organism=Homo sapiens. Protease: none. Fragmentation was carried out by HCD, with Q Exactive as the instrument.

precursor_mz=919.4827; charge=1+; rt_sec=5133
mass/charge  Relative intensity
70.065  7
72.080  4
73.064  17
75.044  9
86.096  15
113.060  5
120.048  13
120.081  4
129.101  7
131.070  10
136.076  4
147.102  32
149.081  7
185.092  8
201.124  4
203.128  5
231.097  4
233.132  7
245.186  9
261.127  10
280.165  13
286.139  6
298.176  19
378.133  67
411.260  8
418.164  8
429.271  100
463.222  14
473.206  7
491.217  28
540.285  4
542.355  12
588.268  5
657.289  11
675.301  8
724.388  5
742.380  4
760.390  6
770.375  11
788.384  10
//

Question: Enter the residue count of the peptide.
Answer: It has 8 residues.

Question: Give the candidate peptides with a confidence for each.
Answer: TEM[Oxidation]LPSIL (confidence 99%)

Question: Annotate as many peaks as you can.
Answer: 70.065 (imm(P)), 86.096 (imm(L/I)), 185.092 (internal-PS), 201.124 (internal-SI), 231.097 (b2), 233.132 (internal-M[Oxidation]L-CO), 245.186 (y2), 261.127 (internal-M[Oxidation]L), 280.165 (internal-LPS-H2O), 298.176 (internal-LPS), 378.133 (b3), 411.260 (y4-H2O), 429.271 (y4), 463.222 (a4), 473.206 (b4-H2O), 491.217 (b4), 542.355 (y5), 588.268 (b5), 657.289 (b6-H2O), 675.301 (b6), 724.388 (b7-CH4SO), 760.390 (a7), 770.375 (b7-H2O), 788.384 (b7)